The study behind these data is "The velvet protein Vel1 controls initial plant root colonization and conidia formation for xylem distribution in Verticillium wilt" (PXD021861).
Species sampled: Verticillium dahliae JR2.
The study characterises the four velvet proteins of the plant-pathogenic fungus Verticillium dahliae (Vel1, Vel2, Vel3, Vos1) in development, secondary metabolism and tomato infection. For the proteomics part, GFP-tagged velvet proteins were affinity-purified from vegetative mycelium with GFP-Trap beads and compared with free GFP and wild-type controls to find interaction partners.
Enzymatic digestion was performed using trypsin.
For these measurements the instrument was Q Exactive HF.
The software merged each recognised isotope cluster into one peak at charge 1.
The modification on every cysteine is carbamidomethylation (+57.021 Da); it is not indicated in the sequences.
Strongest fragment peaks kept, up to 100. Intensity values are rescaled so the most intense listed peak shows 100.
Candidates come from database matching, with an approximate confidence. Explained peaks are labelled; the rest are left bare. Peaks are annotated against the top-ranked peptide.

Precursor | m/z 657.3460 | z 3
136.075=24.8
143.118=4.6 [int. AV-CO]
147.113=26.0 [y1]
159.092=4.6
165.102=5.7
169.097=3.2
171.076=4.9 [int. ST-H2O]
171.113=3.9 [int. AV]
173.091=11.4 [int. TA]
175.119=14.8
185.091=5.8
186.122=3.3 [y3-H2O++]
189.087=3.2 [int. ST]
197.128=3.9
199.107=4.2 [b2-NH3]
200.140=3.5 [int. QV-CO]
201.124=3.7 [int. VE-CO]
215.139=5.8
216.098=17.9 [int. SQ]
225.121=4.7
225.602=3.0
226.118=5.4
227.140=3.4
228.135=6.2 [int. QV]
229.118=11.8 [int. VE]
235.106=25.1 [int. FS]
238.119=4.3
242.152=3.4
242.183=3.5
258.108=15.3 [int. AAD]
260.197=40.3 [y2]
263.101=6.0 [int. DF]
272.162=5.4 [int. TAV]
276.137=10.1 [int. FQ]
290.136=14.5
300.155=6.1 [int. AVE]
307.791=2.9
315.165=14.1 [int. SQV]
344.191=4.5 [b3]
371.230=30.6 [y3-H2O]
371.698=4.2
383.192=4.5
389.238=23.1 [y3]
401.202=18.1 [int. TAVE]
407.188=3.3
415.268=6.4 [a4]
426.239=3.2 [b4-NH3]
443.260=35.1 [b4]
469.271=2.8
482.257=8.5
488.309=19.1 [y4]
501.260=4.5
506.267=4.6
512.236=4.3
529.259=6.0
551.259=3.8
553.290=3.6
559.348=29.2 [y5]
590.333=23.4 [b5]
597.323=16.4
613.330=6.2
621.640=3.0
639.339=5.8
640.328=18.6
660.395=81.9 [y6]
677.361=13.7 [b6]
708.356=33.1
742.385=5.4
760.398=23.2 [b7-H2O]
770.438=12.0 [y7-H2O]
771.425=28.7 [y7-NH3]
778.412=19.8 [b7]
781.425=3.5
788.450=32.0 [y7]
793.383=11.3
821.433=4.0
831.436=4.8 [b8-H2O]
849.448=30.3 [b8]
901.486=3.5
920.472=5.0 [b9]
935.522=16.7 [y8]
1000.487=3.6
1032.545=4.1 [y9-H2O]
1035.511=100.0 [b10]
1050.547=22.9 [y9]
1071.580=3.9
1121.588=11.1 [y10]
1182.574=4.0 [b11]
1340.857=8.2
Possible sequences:
  KSQVFSTAADFQTAVEIK (prob. 99%)
Formula: C88H140N22O29
Calculated mass: 1969.0157 Da
Precursor error: +0.3 ppm
Matched intensity: 74%
Bonds covered: 15 of 17
Protein match: Iron-sulfur cluster biogenesis chaperone, mitochondrial (BJF96_g2420, A0A2J8CSB9)
Location: 459-476
Organism: Verticillium dahliae